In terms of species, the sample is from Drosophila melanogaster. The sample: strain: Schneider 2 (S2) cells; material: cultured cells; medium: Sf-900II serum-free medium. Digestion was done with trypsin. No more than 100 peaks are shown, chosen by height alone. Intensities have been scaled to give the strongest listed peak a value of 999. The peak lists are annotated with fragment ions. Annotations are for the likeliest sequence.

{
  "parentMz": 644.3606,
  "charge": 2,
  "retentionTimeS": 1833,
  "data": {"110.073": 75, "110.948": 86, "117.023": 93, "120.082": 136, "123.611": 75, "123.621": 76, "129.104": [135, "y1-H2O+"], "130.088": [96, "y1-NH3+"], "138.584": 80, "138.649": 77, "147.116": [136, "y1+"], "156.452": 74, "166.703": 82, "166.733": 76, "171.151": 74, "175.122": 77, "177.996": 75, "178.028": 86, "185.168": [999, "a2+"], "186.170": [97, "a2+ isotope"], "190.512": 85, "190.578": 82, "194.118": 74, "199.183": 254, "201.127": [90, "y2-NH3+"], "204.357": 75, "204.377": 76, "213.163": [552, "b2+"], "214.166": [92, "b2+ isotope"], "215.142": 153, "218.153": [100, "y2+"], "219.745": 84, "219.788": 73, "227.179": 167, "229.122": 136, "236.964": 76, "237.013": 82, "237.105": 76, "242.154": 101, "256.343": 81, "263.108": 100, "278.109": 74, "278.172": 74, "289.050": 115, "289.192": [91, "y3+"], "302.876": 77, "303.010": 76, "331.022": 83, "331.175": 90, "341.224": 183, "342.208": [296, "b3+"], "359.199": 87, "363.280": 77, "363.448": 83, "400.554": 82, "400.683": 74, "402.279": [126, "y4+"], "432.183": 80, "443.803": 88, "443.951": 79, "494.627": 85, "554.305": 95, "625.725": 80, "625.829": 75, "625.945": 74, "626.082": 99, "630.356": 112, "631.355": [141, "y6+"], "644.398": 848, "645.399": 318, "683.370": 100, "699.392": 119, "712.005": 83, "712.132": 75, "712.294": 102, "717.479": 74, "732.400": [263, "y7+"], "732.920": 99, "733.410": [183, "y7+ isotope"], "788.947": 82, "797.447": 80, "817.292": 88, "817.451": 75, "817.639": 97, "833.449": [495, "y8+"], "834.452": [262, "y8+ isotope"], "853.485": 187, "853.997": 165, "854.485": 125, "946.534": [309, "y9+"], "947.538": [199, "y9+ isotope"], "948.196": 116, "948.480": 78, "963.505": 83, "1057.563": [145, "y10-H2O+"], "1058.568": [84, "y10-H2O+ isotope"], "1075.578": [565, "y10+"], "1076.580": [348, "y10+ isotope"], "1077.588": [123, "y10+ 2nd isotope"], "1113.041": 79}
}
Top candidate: IVELTTNDLAAK
Assignment confidence: 99%
Alternative assignments: none found
Chemical formula: C56H98N14O20 | Precursor error: -1.2 ppm | Share of listed intensity explained: 42% | Backbone bonds with an ion: 9 of 11 | Protein match: Nucleolar protein 12 (vito, Q8SWS7) | Protein positions: 100-111 | Taxon: Drosophila melanogaster